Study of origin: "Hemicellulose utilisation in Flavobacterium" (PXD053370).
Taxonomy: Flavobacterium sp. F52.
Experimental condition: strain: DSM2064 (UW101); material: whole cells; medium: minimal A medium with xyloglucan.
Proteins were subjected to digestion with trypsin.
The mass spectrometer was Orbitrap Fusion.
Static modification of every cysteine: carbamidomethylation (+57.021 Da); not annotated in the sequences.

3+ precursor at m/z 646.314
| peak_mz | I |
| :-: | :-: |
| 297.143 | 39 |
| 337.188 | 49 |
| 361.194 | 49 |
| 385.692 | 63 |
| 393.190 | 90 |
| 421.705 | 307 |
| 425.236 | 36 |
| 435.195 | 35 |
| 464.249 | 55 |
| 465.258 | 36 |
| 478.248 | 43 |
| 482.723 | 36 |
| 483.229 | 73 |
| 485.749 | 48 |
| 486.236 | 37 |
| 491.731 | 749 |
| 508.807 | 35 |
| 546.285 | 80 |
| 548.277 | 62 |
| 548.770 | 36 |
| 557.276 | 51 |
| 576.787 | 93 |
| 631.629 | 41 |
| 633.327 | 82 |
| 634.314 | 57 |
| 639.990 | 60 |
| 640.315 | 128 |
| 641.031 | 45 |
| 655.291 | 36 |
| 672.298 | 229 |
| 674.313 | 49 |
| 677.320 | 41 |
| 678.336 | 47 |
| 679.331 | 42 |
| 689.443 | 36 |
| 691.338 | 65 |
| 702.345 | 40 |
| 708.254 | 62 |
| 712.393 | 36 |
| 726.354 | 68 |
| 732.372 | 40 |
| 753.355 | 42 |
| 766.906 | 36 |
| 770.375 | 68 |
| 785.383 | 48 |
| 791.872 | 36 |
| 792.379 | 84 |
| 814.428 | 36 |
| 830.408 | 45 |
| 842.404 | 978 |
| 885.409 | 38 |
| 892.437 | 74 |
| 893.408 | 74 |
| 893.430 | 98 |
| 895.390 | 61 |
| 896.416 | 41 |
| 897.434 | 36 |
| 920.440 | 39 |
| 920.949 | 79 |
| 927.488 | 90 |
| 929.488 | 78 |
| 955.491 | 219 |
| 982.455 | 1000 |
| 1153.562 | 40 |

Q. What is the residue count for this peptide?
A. It contains 18 residues.

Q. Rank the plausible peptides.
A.
- PGVTMADLGIPDDNEHKK, probability 99%

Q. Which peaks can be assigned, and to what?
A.
ion	m/z
y8	982.455
b9	842.404
y8^2+	491.731
b7	672.298
b10	955.491
prec-H2O^3+	640.315
y10^2+	576.787
a10	927.488
y11^2+	633.327
y17^2+ isotope	920.949
y13^2+	726.354
y6	770.375
y6^2+	385.692
y9^2+	548.277
PDDNEH internal	708.254
b6	557.276
b4-H2O	337.188
b8	785.383
y6-NH3	753.355
y17^2+	920.440
y7	885.409
b5	486.236
y8-H2O^2+	482.723
y14^2+	791.872

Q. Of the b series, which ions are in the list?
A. b5, b6, b7, b8, b9 and b10.

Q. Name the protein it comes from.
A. Uncharacterized protein (BB050_01623, A0A1G5C2L7, Flavobacterium anhuiense), residues 78 to 95.

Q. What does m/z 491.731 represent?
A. m/z 491.731: y8^2+, the last 8 residues (PDDNEHKK), charge 2+.